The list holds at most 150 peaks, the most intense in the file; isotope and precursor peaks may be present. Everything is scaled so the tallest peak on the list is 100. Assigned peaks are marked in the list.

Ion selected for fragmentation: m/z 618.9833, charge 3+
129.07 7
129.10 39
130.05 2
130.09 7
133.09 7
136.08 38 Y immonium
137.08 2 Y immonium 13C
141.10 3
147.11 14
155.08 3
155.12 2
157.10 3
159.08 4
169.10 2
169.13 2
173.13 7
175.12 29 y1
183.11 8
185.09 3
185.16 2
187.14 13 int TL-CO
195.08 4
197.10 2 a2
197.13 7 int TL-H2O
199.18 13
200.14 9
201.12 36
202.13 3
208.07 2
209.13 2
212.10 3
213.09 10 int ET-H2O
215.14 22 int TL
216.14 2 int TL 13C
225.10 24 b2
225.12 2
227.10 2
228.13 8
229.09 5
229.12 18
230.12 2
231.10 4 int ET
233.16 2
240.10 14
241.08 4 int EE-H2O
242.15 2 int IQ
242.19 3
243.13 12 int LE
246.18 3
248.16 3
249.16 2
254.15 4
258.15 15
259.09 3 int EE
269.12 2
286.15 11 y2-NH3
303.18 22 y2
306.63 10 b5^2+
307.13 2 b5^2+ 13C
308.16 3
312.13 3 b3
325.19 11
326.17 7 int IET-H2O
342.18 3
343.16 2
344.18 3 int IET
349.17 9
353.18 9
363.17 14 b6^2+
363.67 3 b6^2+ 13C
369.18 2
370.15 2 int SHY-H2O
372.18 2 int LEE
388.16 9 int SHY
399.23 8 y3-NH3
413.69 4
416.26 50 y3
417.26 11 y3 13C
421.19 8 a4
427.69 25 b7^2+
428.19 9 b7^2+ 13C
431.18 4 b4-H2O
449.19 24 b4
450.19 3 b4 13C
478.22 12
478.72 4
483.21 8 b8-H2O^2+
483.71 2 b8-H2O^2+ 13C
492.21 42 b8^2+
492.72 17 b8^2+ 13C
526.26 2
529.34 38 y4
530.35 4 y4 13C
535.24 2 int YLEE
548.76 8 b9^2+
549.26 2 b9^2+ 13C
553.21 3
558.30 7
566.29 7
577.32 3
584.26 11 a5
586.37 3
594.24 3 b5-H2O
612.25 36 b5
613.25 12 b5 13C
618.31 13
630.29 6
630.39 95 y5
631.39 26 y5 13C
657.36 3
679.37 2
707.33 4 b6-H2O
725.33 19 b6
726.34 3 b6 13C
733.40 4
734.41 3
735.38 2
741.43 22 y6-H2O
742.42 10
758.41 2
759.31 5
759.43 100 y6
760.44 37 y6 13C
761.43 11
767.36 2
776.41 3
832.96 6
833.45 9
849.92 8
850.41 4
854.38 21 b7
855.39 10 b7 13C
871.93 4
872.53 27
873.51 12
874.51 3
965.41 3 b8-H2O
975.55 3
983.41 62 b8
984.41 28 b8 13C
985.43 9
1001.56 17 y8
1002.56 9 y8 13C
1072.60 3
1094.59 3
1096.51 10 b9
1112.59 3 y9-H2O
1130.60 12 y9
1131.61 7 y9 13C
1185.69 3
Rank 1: SHSHYLEEIETLIQR
Reliability: confident, 99%
Not ruled out: -
Mods: none | Precursor error: +0.5 ppm | Matched intensity: 68% | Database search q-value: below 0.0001 | Order not shown by the fragments: S1-H2

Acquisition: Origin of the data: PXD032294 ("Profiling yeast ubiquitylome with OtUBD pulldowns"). The specimen is from Saccharomyces cerevisiae. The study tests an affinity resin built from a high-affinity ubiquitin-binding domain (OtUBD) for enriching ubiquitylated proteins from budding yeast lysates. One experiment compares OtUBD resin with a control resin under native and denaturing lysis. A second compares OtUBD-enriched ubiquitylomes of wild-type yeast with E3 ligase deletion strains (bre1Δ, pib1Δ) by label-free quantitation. Protein cleavage by trypsin. The mass spectrometer was Q Exactive.